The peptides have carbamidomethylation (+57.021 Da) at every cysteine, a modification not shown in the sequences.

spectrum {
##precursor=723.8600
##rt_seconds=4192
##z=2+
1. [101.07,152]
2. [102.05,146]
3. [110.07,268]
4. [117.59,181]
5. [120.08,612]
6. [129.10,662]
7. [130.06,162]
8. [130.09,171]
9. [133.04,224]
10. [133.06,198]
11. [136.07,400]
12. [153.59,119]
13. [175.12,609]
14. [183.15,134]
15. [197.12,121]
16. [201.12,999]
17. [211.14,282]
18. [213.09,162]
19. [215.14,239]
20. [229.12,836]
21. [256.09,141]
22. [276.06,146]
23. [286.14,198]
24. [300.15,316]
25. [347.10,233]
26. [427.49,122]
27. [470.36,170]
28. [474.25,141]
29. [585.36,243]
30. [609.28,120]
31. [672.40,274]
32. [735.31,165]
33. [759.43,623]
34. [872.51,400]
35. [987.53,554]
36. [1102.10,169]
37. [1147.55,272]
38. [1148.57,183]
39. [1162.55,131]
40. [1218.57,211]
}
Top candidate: DLACDLSSPITVR (confidence 0.99)
Modifications: only the fixed ones
Chemical formula: C60H103N17O22S
Theoretical neutral mass: 1445.7184 Da
Mass error: -9.0 ppm
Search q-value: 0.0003
Source protein: MoaD/ThiS family protein (NITMOv2_4344, A0A0K2GIE7)
Position in protein: 18-30
Protein's organism: Nitrospira moscoviensis
Stretches of unproven order: D1-L2, P9-V12
Labelled peaks:
133.04 Imm-C(cam)
175.12 y1
183.15 PI-CO internal
201.12 a2
211.14 PI internal
215.14 IT internal
229.12 b2
276.06 CD internal
300.15 b3
347.10 ACD internal
585.36 y5
672.40 y6
759.43 y7
872.51 y8
987.53 y9
1147.55 y10

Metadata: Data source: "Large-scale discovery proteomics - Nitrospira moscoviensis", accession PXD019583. Biological source: Nitrospira moscoviensis. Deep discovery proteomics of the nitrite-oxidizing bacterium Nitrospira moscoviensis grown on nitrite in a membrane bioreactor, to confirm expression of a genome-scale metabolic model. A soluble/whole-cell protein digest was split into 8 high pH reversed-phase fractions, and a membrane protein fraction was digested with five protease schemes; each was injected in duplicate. Proteolysis was carried out with trypsin. Measurements were performed with Q Exactive as the instrument.